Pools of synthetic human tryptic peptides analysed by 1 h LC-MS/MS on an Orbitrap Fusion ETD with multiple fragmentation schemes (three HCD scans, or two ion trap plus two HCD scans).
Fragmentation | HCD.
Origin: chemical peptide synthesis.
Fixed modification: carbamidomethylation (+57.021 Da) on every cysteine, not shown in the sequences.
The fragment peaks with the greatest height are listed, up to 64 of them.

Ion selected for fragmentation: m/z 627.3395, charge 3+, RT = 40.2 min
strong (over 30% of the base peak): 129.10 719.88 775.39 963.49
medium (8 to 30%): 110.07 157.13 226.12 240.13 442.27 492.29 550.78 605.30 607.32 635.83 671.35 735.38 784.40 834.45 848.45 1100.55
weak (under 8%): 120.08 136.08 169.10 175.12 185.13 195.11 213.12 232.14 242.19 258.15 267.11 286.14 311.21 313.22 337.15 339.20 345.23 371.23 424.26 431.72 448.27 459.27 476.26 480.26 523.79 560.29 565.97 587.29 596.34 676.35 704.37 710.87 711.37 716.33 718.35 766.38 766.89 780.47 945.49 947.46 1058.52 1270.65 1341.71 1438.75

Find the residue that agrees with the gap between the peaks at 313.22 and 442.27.
The gap is 129.05, which matches glutamate (E), residue mass 129.04.

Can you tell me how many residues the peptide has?
17 residues in total.

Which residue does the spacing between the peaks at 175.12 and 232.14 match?
Observed 57.02, residue mass 57.02, matched to glycine (G).

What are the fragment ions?
175.12: y_1, 232.14: y_2, 345.23: y_3, 492.29: y_4, 607.32: y_5, 735.38: y_6, 834.45: y_7, 963.49: y_8, 1100.55: y_9, 550.78: y_9²⁺, 1270.65: y_11, 635.83: y_11²⁺, 671.35: y_12²⁺, 1438.75: y_13, 719.88: y_13²⁺, 784.40: y_14²⁺, 848.45: y_15²⁺, 565.97: y_15³⁺, 185.13: b_2, 313.22: b_3, 442.27: b_4, 780.47: b_8, 459.27: b_9²⁺, 523.79: b_10²⁺, 718.35: y_6-NH3, 945.49: y_8-H2O, 710.87: y_13-H2O²⁺, 711.37: y_13-NH3²⁺, 775.39: y_14-H2O²⁺, 424.26: b_4-H2O, 213.12: b_4-NH3²⁺, 157.13: a_2, 169.10: internal-PA, 226.12: internal-PAG, 240.13: internal-KE-H2O, 242.19: internal-LK, 258.15: internal-KE, 267.11: internal-HE, 339.20: internal-PAGL, 371.23: internal-LKE, 476.26: internal-PAGLH, 605.30: internal-PAGLHE, 110.07: Imm-H, 120.08: Imm-F

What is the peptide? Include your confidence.
ALKEPAGLHEVQDFLGR
Probability correct: 99%